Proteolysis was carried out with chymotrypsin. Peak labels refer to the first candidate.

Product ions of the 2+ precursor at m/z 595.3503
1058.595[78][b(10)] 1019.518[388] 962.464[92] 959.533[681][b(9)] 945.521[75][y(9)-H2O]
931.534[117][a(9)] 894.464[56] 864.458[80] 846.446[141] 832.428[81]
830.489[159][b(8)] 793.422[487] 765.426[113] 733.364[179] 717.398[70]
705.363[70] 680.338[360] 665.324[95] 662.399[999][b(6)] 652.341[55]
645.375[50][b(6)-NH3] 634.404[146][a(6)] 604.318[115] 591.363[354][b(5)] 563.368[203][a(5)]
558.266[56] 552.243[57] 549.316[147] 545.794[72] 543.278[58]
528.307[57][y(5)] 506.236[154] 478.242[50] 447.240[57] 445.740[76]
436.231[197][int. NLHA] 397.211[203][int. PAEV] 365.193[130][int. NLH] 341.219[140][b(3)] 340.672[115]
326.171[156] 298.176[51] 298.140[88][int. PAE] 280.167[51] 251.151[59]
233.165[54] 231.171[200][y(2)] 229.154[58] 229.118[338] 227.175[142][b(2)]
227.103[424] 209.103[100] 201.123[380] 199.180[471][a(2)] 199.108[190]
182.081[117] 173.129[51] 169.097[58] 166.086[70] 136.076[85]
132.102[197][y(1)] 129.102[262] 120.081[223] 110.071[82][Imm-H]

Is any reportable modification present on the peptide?
No, nothing to report.

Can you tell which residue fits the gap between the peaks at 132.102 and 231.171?
Spacing 99.069 -> valine (V), residue mass 99.068.

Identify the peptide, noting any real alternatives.
LINLHAPAEVL, 0.99

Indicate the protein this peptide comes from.
Small ribosomal subunit protein uS10 (rps-20, Q8WQA8), residues 87 to 97.

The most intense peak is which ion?
Peak m/z 662.399 -> b(6): the first 6 residues (LINLHA), charge 1+.